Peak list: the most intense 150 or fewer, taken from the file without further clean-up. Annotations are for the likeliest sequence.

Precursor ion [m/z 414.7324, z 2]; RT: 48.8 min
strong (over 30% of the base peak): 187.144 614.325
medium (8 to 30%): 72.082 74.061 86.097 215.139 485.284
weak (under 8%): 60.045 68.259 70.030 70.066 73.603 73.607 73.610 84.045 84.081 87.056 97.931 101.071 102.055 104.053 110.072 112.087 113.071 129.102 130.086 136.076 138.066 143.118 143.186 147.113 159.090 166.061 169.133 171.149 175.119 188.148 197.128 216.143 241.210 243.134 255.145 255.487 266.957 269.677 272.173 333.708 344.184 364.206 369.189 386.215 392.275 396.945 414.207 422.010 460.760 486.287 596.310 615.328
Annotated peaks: 175.119 [y1 +R], 272.173 [y2 +P], 386.215 [y3 +N], 485.284 [y4 +V], 614.325 [y5 +E], 364.206 [y6^2+ +L], 215.139 [b2 +TL], 344.184 [b3 +E], 255.145 [y2-17], 369.189 [y3-17], 596.310 [y5-18], 197.128 [b2-18], 74.061 [a1], 187.144 [a2], 243.134 [internal LE], 70.066 [imm P], 72.082 [imm V], 84.045 [imm E-18], 86.097 [imm L/I], 87.056 [imm N], 102.055 [imm E], 112.087 [imm R-17], 188.148 [a2 13C], 216.143 [b2 13C], 486.287 [y4 13C], 615.328 [y5 13C]
Peptide call: TLEVNPR
Confidence: 99%
Modifications: none
Theoretical neutral mass: 827.4501 Da
Precursor mass error: +0.2 ppm
Intensity explained: 80%
Bonds covered: 6 of 6
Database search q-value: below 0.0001
Source protein: Histidine kinase/HSP90-like ATPase domain-containing protein (NEMVEDRAFT_v1g181671, A7RT97)
Residues: 701-707
Observed mass: 827.450 Da
Residues the ladder does not order: none

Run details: The sample derives from Nematostella vectensis. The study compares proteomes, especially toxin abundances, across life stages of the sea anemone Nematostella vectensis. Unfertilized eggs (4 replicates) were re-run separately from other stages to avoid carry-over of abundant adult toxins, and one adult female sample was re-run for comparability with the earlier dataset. Digestion: trypsin. Precursors were fragmented using HCD; instrument: Q Exactive.